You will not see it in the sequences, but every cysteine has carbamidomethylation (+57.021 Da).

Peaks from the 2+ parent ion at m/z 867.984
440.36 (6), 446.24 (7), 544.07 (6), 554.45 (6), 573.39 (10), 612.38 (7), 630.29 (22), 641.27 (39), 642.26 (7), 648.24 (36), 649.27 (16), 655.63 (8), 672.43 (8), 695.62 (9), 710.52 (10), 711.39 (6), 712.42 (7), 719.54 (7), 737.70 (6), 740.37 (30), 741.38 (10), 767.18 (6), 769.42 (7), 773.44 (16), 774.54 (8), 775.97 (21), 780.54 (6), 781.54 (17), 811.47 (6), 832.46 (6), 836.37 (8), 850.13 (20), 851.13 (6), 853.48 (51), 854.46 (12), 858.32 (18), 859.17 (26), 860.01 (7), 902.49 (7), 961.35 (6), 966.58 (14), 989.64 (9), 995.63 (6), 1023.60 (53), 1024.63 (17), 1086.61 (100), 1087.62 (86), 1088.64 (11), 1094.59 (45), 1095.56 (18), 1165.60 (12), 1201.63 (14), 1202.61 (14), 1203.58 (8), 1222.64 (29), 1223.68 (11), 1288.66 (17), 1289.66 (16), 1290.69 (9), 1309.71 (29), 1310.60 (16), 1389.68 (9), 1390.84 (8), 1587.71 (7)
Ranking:
1. LAIQSGAAGIIVSNHGAR (very strong)
Formula: C74H127N25O23; Intensity explained: 47%; Cleavages seen: 14 of 17; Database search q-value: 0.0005; Observed mass: 1733.953 Da
Assignments:
* 440.36 = y4
* 554.45 = y5
* 641.27 = y6
* 642.26 = y6 isotope
* 655.63 = y14++
* 710.52 = y15-H2O++
* 712.42 = b8
* 719.54 = y15++
* 740.37 = y7
* 741.38 = y7 isotope
* 769.42 = b9
* 775.97 = y16++
* 811.47 = y17++
* 836.37 = y8-NH3
* 853.48 = y8
* 854.46 = y8 isotope
* 859.17 = precursor-H2O++
* 966.58 = y9
* 995.63 = b11
* 1023.60 = y10
* 1024.63 = y10 isotope
* 1094.59 = y11
* 1095.56 = y11 isotope
* 1165.60 = y12
* 1222.64 = y13
* 1223.68 = y13 isotope
* 1309.71 = y14
* 1310.60 = y14 isotope

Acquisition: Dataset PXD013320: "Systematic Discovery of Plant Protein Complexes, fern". The material is from Ceratopteris richardii. The sample: run type: fraction series; material: frond extract; extract: native extract, size exclusion chromatography. Protease: trypsin. Source instrument: Orbitrap Fusion. Expect fragment mass errors of up to 0.5 m/z.